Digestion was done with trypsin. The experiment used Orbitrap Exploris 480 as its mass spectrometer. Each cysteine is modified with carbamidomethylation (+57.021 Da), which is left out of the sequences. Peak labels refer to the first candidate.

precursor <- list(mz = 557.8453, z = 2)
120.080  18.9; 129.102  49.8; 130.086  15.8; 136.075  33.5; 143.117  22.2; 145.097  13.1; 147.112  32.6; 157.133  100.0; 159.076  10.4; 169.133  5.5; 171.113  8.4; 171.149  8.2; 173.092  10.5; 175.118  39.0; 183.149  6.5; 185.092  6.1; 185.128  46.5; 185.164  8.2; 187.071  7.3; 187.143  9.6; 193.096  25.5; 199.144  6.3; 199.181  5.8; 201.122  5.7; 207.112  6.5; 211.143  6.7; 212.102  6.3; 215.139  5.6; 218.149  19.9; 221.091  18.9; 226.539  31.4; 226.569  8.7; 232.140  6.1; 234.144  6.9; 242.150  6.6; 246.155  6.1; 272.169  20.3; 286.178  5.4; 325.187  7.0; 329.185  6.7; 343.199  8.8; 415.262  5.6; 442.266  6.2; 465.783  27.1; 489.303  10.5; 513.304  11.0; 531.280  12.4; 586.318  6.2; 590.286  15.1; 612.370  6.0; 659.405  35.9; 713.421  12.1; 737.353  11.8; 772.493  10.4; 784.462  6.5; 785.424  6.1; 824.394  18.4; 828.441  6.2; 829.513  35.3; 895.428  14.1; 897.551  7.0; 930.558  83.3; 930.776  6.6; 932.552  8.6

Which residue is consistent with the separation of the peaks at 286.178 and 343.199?
The observed gap, 57.021, agrees with the residue mass of glycine (G), 57.021.

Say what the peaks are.
147.112 (y(1)+); 218.149 (y(2)+); 659.405 (y(7)+); 772.493 (y(8)+); 829.513 (y(9)+); 415.262 (y(9)++); 215.139 (b(2)+); 286.178 (b(3)+); 343.199 (b(4)+); 513.304 (b(6)+); 784.462 (b(9)+); 897.551 (b(10)+); 129.102 (y(1)-H2O+); 130.086 (y(1)-NH3+); 201.122 (y(2)-NH3+); 442.266 (y(10)-NH3++); 325.187 (b(4)-H2O+); 187.143 (a(2)+); 242.150 (int AGL); 329.185 (int GATV)

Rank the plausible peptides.
LTAGLGATVLAK
Conf.: 0.99